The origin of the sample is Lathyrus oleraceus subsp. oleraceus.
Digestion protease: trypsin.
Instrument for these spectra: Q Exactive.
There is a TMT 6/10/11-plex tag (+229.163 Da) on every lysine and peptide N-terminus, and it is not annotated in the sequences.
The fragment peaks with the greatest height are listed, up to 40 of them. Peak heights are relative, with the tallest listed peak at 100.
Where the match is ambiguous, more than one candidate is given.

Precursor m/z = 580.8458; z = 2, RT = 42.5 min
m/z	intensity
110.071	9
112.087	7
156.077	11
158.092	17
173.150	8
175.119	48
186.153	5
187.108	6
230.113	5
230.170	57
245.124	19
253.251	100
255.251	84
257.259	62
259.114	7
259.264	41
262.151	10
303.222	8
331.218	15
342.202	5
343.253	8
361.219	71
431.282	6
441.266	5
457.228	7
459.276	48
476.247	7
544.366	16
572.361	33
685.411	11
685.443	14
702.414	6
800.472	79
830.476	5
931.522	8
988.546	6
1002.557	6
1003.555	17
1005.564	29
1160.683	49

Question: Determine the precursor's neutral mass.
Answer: A neutral mass of 1159.677 Da follows from (m/z − 1.00728) × 2.

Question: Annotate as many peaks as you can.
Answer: 112.09 Imm-R-NH3, 158.09 y1-NH3, 175.12 y1, 187.11 int VS, 230.11 y4-NH3 2+, 230.17 whole tag, 245.12 y2-NH3, 262.15 y2, 303.22 a1, 331.22 b1, 342.20 int ILD, 361.22 y3, 431.28 a2, 441.27 b2-H2O, 459.28 b2, 476.25 y4, 544.37 a3, 572.36 b3, 685.44 b4, 702.41 y6, 800.47 b5, 830.48 y7, 1160.68 parent

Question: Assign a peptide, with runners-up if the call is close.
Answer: TQILDVSR - 0.99